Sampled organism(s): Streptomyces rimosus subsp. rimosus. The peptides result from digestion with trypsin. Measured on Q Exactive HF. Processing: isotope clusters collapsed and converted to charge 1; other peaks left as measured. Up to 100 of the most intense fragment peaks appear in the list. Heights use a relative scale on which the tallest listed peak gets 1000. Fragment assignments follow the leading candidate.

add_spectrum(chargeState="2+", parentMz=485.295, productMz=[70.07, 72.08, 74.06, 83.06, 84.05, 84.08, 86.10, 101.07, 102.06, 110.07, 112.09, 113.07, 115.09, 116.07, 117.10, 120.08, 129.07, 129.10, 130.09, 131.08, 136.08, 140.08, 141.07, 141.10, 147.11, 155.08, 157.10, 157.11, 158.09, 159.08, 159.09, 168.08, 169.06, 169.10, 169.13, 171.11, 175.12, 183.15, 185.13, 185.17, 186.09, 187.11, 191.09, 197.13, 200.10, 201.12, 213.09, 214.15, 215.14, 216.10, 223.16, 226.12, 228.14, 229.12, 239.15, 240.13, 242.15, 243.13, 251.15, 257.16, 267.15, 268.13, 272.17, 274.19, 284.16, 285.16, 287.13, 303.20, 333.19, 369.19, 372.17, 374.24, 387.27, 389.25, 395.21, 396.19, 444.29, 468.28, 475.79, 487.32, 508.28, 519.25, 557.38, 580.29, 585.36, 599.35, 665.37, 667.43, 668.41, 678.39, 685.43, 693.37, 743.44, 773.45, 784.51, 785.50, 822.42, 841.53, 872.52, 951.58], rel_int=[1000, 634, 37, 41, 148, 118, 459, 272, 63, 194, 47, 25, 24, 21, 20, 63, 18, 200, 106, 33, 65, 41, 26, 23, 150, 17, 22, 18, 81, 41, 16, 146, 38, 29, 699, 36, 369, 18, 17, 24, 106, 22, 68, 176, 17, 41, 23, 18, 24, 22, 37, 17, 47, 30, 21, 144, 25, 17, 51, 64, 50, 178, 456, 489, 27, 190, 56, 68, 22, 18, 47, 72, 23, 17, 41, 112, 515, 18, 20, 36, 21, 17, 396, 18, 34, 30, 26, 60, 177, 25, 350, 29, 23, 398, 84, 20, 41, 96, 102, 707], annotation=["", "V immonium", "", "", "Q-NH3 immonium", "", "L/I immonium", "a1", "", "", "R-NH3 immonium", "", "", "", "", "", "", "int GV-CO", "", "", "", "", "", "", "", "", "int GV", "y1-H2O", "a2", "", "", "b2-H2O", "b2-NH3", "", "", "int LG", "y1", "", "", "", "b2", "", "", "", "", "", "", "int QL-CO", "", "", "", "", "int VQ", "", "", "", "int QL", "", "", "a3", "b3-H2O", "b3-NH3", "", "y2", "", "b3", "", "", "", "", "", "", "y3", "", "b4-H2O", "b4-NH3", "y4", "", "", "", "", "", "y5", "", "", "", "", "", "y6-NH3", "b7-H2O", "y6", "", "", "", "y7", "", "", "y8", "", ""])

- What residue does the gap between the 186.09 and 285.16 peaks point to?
  A residue mass of 99.07, that of valine (V), matches the observed gap of 99.07.

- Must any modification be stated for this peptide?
  Modifications to report: none.

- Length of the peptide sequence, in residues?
  Residues: 9.

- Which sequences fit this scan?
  {"QGVQLGLVR": "99%"}

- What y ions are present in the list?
  y1, y2, y3, y4, y5, y6, y7 and y8.

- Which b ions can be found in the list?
  b2 and b3.